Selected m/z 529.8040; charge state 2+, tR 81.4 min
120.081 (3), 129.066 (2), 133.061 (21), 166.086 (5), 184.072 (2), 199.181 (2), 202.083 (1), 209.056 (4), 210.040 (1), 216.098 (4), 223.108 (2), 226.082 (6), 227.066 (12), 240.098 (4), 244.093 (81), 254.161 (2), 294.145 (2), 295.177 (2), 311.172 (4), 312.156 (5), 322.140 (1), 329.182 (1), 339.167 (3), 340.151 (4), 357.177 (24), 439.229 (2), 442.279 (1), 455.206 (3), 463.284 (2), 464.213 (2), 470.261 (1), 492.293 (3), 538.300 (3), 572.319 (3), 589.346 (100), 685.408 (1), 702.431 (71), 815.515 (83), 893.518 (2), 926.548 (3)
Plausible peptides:
  DQILPRLGF	99%
Chemical formula: C49H79N13O13
Error: +1.3 ppm
Intensity explained: 87%
Neutral mass: 1057.593 Da
Matched peaks: 166.086 = y1, 223.108 = y2, 492.293 = y4, 589.346 = y5, 295.177 = y5++, 702.431 = y6, 815.515 = y7, 244.093 = b2, 357.177 = b3, 470.261 = b4, 893.518 = b8, 572.319 = y5-NH3, 685.408 = y6-NH3, 926.548 = y8-NH3, 226.082 = b2-H2O, 227.066 = b2-NH3, 339.167 = b3-H2O, 340.151 = b3-NH3, 216.098 = a2, 329.182 = a3, 254.161 = internal PR, 120.081 = F immonium

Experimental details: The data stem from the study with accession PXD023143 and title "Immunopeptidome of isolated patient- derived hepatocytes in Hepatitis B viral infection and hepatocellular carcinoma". The biological source of the sample is Homo sapiens. The sample: extract: HLA-I bound peptides (immunoprecipitation). Undigested sample; no protease applied. Note that the data were acquired on Orbitrap Fusion Lumos with HCD fragmentation.